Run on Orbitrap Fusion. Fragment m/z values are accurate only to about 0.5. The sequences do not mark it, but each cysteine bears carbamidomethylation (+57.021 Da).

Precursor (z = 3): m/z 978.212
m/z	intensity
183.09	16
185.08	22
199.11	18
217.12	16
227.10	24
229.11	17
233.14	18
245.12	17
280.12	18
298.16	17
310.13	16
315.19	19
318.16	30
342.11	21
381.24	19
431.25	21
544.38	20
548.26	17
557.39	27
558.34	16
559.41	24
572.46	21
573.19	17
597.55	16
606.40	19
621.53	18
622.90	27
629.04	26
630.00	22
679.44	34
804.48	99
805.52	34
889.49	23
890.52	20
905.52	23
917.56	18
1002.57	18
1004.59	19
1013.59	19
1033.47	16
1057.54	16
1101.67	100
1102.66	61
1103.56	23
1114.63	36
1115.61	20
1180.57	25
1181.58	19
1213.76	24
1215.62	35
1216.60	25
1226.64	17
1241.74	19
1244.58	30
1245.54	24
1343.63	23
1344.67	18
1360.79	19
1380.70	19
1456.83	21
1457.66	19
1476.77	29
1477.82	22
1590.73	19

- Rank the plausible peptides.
  AVFLLQNNLVELYSLNPSLPTPQPVR(+10.01) - 0.99

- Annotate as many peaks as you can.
  185.08 = y1, 318.16 = b3, 381.24 = y3, 431.25 = b4, 544.38 = b5, 606.40 = y5, 621.53 = b11(2+), 804.48 = y7, 805.52 = y7 isotope, 917.56 = y8, 1004.59 = y9, 1013.59 = b9, 1101.67 = y10, 1102.66 = y10 isotope, 1215.62 = y11, 1216.60 = y11 isotope, 1241.74 = b11

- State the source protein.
  WD repeat-containing protein 3 (WDR3, Q9UNX4), residues 380 to 405.

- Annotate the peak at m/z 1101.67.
  m/z 1101.67 represents y10, namely the last 10 residues (PSLPTPQPVR), charge 1+.